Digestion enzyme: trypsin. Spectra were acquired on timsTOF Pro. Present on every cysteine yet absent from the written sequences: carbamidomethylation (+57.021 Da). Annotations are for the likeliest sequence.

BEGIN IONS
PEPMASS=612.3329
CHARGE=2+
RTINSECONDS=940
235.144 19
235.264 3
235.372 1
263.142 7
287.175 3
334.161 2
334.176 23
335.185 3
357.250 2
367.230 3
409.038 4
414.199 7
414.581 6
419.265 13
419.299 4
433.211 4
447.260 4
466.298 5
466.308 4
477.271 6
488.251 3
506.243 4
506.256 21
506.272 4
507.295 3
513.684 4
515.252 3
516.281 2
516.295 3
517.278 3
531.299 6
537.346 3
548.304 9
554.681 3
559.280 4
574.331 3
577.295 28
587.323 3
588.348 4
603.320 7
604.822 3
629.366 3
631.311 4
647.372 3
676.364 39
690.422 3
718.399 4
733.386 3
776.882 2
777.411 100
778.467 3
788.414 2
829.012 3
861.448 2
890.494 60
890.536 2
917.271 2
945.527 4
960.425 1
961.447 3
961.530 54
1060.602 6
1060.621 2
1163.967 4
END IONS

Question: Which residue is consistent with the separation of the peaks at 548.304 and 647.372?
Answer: The gap comes to 99.068. The residue that fits is valine (V), residue mass 99.068.

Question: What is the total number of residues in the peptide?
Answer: Length: 12 residues.

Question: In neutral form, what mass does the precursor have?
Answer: That works out to 1222.651 Da: (m/z − 1.00728) × 2.

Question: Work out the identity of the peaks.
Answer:
506.256: y5
577.295: y6
676.364: y7
777.411: y8
890.494: y9
961.530: y10
1060.602: y11
263.142: b2
334.176: b3
447.260: b4
548.304: b5
647.372: b6
488.251: y5-H2O
559.280: y6-H2O
629.366: b6-H2O
235.144: a2
419.265: a4

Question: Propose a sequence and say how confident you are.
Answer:
1. YVAITVAGTNSK (secure)

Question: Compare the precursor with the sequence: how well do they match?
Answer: The theoretical m/z is 612.3352, which gives an error of -3.7 ppm.